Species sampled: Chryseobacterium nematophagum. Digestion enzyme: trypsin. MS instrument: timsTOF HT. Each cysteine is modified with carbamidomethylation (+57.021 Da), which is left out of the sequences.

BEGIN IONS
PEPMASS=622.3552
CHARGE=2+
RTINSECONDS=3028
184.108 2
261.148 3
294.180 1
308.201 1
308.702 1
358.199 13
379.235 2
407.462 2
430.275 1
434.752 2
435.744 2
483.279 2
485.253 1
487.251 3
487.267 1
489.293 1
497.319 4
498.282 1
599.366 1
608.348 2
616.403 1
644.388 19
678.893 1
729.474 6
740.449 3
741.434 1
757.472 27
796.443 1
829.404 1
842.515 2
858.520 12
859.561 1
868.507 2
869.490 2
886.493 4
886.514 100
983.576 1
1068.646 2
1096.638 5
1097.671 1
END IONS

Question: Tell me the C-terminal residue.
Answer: E (glutamate).

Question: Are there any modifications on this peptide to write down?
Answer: Yes. Present: deamidation on Q7.

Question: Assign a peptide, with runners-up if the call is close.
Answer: RILNFLQ[+0.9840]PIE
Match confidence: 99%

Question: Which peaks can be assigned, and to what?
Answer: y2 (261.15), y3 (358.20), b4 (497.32), b5 (644.39), b6 (757.47), b6++ (379.24), b7 (886.51), b8 (983.58), b9 (1096.64), b6-NH3 (740.45), b7-H2O (868.51), b7-NH3 (869.49), b7-H2O++ (434.75), b8-H2O++ (483.28), a6 (729.47), a7 (858.52)

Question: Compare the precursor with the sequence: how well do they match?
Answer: Computed m/z 622.3559, giving -1.1 ppm error.

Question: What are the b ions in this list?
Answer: b4, b5, b6, b7, b8 and b9.

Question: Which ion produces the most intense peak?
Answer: The ion observed at m/z 886.514 is b7. It represents the first 7 residues (RILNFLQ), charge 1+.